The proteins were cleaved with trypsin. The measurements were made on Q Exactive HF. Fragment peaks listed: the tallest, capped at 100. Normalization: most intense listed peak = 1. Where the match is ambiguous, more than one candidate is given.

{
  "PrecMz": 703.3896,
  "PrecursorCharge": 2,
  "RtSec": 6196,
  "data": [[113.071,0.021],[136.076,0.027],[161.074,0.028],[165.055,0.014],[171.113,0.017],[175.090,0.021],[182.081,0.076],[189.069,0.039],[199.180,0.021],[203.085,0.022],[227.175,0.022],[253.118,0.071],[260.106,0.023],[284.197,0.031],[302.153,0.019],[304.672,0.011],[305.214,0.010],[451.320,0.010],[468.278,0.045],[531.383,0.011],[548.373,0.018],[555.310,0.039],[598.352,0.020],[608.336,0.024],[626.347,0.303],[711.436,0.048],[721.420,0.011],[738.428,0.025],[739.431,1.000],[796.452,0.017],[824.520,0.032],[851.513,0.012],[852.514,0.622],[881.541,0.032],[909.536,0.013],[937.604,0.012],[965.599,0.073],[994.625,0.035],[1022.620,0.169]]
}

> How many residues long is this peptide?
It contains 10 residues.

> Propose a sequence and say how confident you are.
[+304.2071]-YSALILGMAY (very high, 99%)

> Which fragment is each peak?
136.08 imm. Y, 161.07 internal GM-CO, 171.11 internal LG, 175.09 internal MA-CO, 182.08 y(1), 189.07 internal GM, 199.18 internal LI-CO, 203.09 internal MA, 227.18 internal LI, 253.12 y(2), 260.11 internal GMA, 284.20 internal ILG, 302.15 internal LGM, 305.21 cleaved tag, 468.28 b(1), 555.31 b(2), 598.35 a(3), 608.34 b(3)-H2O, 626.35 b(3), 711.44 a(4), 721.42 b(4)-H2O, 739.43 b(4), 824.52 a(5), 852.51 b(5), 937.60 a(6), 965.60 b(6), 994.63 a(7), 1022.62 b(7)

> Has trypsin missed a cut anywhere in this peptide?
No missed cleavages.

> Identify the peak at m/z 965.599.
The peak at m/z 965.599 is the ion b(6), which here means the first 6 residues (YSALIL), charge 1+.